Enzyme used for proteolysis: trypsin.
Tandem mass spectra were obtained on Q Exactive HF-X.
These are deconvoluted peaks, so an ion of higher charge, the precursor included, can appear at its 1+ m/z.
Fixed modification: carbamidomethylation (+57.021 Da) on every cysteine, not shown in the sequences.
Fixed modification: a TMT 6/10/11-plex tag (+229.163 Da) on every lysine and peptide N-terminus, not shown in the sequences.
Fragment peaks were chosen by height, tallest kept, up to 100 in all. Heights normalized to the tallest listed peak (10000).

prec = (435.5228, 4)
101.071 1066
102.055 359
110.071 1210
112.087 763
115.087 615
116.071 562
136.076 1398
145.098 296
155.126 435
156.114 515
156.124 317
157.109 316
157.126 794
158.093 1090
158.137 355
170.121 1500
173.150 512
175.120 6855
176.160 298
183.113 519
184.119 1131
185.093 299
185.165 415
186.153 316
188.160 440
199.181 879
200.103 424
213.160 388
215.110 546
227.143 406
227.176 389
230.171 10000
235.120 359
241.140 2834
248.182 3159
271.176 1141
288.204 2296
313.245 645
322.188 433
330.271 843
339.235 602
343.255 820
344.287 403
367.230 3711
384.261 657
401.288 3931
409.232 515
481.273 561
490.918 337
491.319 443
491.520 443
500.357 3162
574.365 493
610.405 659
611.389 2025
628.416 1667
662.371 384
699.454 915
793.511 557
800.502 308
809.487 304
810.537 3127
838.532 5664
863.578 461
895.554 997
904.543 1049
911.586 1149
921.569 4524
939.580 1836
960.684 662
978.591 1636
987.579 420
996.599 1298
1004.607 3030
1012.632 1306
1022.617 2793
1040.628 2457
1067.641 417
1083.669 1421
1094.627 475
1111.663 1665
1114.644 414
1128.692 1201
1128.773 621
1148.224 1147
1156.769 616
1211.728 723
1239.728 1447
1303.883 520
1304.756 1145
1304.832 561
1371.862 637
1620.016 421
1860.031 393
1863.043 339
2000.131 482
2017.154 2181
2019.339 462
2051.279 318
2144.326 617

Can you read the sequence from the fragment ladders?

For the precursor at m/z 435.5228 in charge state 4+, the neutral mass is 1738.062 Da.

y series | from C-terminus | start H2O + H+ (19.018):
y1 175.120: +156.102 = R
y2 288.204: +113.084 = L/I
y3 401.288: +113.084 = L/I
y4 500.357: +99.069 = V
y5 628.416: +128.059 = Q
y6 699.454: +71.038 = A
y7 800.502: +101.048 = T
Beyond the last y ion, up to the whole peptide (MH+): 938.57 = a gap (residues unknown)

The b series goes from the N-terminus, and its starting value is a proton (1.007):
b1 367.230: +366.223 = H with the terminal +229.16
b2 481.273: +114.043 = N
b3 838.532: +357.259 = K(+229.16)
b4 939.580: +101.048 = T
b5 1040.628: +101.048 = T
b6 1111.663: +71.035 = A
b7 1239.728: +128.065 = Q

Record: peptide HNKTTAQVLIR, matched; mass 1738.062 Da, calculated. The mass differences alone cannot distinguish L from I.

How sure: 99%
Peak identities: imm. Q = 101.071, imm. H = 110.071, imm. R-NH3 = 112.087, y1-H2O = 157.109, y1-NH3 = 158.093, y1 = 175.120, b1^2 = 184.119, internal-VL-CO = 185.165, internal-LI-CO = 199.181, internal-AQ = 200.103, internal-VL = 213.160, internal-LI = 227.176, cleaved tag = 230.171, b2^2 = 241.140, y2-NH3 = 271.176, y2 = 288.204, a1 = 339.235, b1 = 367.230, y3-NH3 = 384.261, y3 = 401.288, b2 = 481.273, y4 = 500.357, y5-NH3 = 611.389, y5 = 628.416, y6 = 699.454, y7 = 800.502, a3 = 810.537, b3 = 838.532, a4 = 911.586, b4-H2O = 921.569, b4 = 939.580, a5 = 1012.632, b5-H2O = 1022.617, b5 = 1040.628, a6 = 1083.669, b6 = 1111.663, a7 = 1211.728, b7 = 1239.728